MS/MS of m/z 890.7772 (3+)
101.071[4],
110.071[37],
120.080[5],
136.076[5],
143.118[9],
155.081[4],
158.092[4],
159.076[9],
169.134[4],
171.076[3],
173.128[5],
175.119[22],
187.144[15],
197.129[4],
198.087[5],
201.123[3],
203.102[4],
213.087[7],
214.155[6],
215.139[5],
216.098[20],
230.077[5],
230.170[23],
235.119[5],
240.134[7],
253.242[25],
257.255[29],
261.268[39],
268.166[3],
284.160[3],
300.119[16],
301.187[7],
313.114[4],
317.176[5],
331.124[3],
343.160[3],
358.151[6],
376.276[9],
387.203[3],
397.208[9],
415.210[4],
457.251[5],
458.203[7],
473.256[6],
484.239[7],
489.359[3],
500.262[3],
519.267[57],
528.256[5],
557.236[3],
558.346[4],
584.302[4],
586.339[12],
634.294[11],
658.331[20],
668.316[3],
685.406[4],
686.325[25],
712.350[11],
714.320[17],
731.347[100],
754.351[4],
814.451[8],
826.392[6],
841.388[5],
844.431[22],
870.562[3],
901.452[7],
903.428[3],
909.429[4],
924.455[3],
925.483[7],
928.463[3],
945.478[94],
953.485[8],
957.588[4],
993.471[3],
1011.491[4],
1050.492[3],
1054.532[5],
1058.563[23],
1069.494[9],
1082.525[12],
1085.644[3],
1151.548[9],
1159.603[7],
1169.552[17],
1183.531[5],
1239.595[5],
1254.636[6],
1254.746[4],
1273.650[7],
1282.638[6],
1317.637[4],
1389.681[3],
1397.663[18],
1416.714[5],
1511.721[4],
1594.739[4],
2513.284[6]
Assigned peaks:
* 110.071 = Imm-H
* 136.076 = Imm-Y
* 155.081 = internal-PG
* 158.092 = y1-NH3
* 159.076 = b2
* 173.128 = internal-SI-CO
* 175.119 = y1
* 187.144 = internal-TI-CO
* 197.129 = internal-TI-H2O
* 198.087 = b3-H2O
* 201.123 = internal-SI
* 213.087 = internal-PD
* 215.139 = internal-TI
* 216.098 = b3
* 230.077 = internal-DN
* 235.119 = internal-HP
* 268.166 = internal-PGI
* 300.119 = internal-PDS
* 313.114 = internal-DNT-H2O
* 331.124 = internal-DNT
* 343.160 = internal-IDN
* 358.151 = internal-GYH
* 397.208 = internal-PGIE
* 415.210 = y3-NH3
* 484.239 = internal-PGIES
* 519.267 = y4
* 557.236 = internal-PDSWA
* 634.294 = y5
* 658.331 = a7
* 668.316 = b7-H2O
* 686.325 = b7
* 714.320 = y6-NH3
* 731.347 = y6
* 844.431 = y7
* 925.483 = a10
* 945.478 = y8
* 953.485 = b10
* 1054.532 = a11
* 1058.563 = y9
* 1082.525 = b11
* 1151.548 = b12-H2O
* 1159.603 = y10
* 1169.552 = b12
* 1239.595 = b24-H2O^2
* 1273.650 = y11
* 1282.638 = b13
* 1397.663 = b14
* 1511.721 = b15
* 1594.739 = b16-H2O
Assignment: SAGIGYHPGIESIDNTITIPDSWAR (confidence 99%)
PTMs: none; Molecular formula: C118H180N32O39; Monoisotopic mass: 2669.3085 Da; Mass error: +0.5 ppm; Bonds covered: 16 of 24; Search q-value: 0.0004; Organism: Mytilus galloprovincialis; Measured neutral mass: 2669.310 Da

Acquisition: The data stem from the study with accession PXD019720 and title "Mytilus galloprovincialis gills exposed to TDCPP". The sample is from Mytilus galloprovincialis. Sample details: run type: fraction series; material: gills; mixed conditions: control, solvent control (acetone) and TDCPP 10 µg/L at 7 and 28 days; extract: high pH reversed-phase peptide fraction; fraction: fraction 5. Protein cleavage by trypsin. These spectra were measured on LTQ Orbitrap Elite.